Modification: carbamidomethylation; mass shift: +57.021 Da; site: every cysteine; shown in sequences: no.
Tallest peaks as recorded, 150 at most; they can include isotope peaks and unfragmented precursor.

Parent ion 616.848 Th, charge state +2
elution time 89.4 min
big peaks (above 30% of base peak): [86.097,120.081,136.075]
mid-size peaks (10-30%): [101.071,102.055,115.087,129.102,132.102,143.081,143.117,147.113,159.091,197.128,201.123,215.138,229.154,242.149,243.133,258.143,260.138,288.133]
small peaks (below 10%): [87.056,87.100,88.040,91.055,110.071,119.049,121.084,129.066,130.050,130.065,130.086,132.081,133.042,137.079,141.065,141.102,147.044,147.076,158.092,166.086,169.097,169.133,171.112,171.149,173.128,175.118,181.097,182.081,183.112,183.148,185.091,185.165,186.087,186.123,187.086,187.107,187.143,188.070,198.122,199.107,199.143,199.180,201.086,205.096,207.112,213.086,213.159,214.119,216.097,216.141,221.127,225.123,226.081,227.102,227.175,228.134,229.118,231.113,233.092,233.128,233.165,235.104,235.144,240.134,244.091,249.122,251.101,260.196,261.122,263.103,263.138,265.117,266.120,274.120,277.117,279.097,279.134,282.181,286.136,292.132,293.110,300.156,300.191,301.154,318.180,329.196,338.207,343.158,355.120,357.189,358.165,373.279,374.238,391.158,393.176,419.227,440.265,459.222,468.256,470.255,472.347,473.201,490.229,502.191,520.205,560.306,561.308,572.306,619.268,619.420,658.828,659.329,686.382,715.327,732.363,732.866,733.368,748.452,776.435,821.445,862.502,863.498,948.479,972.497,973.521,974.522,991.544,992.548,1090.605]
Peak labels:
147.113,y1 +K
260.196,y2 +L
373.279,y3 +L
472.347,y4 +V
619.420,y5 +F
748.452,y6 +E
862.502,y7 +N
991.544,y8 +E
1090.605,y9 +V
143.081,b2 +AA
242.149,b3 +V
129.102,y1-H2O
130.086,y1-NH3
115.087,a2
300.156,int AVE
343.158,int VEN
391.158,int NEF
490.229,int NEFV
520.205,int ENEF
86.097,imm. L/I
87.056,imm. N
102.055,imm. E
120.081,imm. F
87.100,imm. L/I isotope
121.084,imm. F isotope
863.498,y7 isotope
992.548,y8 isotope
Proposed peptides:
1. AAVENEFVLLK - near certain, 99%
Modifications: none
Formula: C57H93N13O17
Share of listed intensity explained: 32%
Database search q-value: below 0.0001
From protein: Keratin 5 (krt5, F1QV31)
Position in protein: 253-263
Species: Danio rerio
Residues whose order the peaks leave open: none

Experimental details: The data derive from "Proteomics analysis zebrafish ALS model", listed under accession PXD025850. Organism of origin: Danio rerio. Digest: trypsin. Acquisition instrument: Q Exactive.